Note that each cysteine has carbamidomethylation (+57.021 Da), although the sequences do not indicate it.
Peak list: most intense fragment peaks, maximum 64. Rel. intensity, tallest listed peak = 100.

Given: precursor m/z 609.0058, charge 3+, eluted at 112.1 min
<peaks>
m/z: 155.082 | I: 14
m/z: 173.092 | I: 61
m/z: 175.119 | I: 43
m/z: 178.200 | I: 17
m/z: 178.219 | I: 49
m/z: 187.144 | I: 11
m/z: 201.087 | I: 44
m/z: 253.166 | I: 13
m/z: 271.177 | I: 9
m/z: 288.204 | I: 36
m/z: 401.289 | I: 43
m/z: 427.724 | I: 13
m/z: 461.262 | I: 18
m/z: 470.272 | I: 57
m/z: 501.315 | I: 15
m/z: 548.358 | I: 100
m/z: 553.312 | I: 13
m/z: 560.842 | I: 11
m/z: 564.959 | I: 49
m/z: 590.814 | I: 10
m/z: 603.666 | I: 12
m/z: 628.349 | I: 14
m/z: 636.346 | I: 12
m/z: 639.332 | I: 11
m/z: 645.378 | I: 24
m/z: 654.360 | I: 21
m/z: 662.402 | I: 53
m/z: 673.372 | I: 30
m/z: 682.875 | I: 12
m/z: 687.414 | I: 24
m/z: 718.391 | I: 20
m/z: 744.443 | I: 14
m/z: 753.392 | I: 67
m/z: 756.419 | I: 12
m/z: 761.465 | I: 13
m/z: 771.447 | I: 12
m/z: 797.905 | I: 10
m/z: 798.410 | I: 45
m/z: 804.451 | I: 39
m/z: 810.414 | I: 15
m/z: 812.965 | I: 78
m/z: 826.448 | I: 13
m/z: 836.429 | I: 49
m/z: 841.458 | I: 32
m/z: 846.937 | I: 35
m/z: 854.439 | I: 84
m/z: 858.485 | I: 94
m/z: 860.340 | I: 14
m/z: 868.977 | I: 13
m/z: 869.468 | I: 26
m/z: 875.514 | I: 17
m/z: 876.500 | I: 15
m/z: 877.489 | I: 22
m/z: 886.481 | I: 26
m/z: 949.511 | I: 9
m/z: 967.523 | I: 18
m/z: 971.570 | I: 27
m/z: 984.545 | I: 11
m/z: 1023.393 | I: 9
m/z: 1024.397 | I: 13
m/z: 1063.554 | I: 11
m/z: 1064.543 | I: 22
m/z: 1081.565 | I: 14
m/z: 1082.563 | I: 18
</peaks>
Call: AELRPGETLN[-17.0265]VNFLLR
Posterior probability: 0.45
Lower-ranked matches: AELRPGETLNVN[-17.0265]FLLR - 0.30
Positional isomers that this scan does not fully resolve.
Explained peaks (best match):
<peaks>
m/z: 155.082 | I: 14 [int PG]
m/z: 173.092 | I: 61 [a2]
m/z: 175.119 | I: 43 [y1]
m/z: 178.200 | I: 17 [unassigned]
m/z: 178.219 | I: 49 [unassigned]
m/z: 187.144 | I: 11 [unassigned]
m/z: 201.087 | I: 44 [b2]
m/z: 253.166 | I: 13 [unassigned]
m/z: 271.177 | I: 9 [y2-NH3]
m/z: 288.204 | I: 36 [y2]
m/z: 401.289 | I: 43 [y3]
m/z: 427.724 | I: 13 [b8²⁺]
m/z: 461.262 | I: 18 [unassigned]
m/z: 470.272 | I: 57 [b4]
m/z: 501.315 | I: 15 [unassigned]
m/z: 548.358 | I: 100 [y4]
m/z: 553.312 | I: 13 [unassigned]
m/z: 560.842 | I: 11 [unassigned]
m/z: 564.959 | I: 49 [unassigned]
m/z: 590.814 | I: 10 [unassigned]
m/z: 603.666 | I: 12 [unassigned]
m/z: 628.349 | I: 14 [unassigned]
m/z: 636.346 | I: 12 [unassigned]
m/z: 639.332 | I: 11 [b12²⁺]
m/z: 645.378 | I: 24 [y5-NH3]
m/z: 654.360 | I: 21 [unassigned]
m/z: 662.402 | I: 53 [y5]
m/z: 673.372 | I: 30 [unassigned]
m/z: 682.875 | I: 12 [unassigned]
m/z: 687.414 | I: 24 [unassigned]
m/z: 718.391 | I: 20 [unassigned]
m/z: 744.443 | I: 14 [y6-NH3]
m/z: 753.392 | I: 67 [b7]
m/z: 756.419 | I: 12 [y13²⁺]
m/z: 761.465 | I: 13 [y6]
m/z: 771.447 | I: 12 [unassigned]
m/z: 797.905 | I: 10 [unassigned]
m/z: 798.410 | I: 45 [unassigned]
m/z: 804.451 | I: 39 [y14-NH3²⁺]
m/z: 810.414 | I: 15 [unassigned]
m/z: 812.965 | I: 78 [y14²⁺]
m/z: 826.448 | I: 13 [a8]
m/z: 836.429 | I: 49 [b8-H2O]
m/z: 841.458 | I: 32 [y7-NH3]
m/z: 846.937 | I: 35 [unassigned]
m/z: 854.439 | I: 84 [b8]
m/z: 858.485 | I: 94 [y7]
m/z: 860.340 | I: 14 [unassigned]
m/z: 868.977 | I: 13 [y15-NH3²⁺]
m/z: 869.468 | I: 26 [unassigned]
m/z: 875.514 | I: 17 [unassigned]
m/z: 876.500 | I: 15 [unassigned]
m/z: 877.489 | I: 22 [y15²⁺]
m/z: 886.481 | I: 26 [unassigned]
m/z: 949.511 | I: 9 [b9-H2O]
m/z: 967.523 | I: 18 [b9]
m/z: 971.570 | I: 27 [y8]
m/z: 984.545 | I: 11 [unassigned]
m/z: 1023.393 | I: 9 [unassigned]
m/z: 1024.397 | I: 13 [unassigned]
m/z: 1063.554 | I: 11 [unassigned]
m/z: 1064.543 | I: 22 [b10]
m/z: 1081.565 | I: 14 [unassigned]
m/z: 1082.563 | I: 18 [unassigned]
</peaks>

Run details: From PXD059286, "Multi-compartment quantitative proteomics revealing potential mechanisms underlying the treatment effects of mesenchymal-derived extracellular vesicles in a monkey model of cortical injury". Sampled organism(s): Macaca mulatta. High Select depletion of abundant plasma proteins, detergent-cocktail extraction, precipitation and on-pellet trypsin digestion (SEPOD); nano-LC on 65 cm CSH C18 column, 180 min gradient, Orbitrap Fusion Lumos DDA, 240k MS1, HCD MS2 in Orbitrap. Sample details: material: depleted plasma; health: cortical injury of primary motor cortex; time: 14 days after injury (before second infusion). The protein sample was treated with trypsin for digestion. MS/MS on Orbitrap Fusion Lumos, fragmentation by HCD.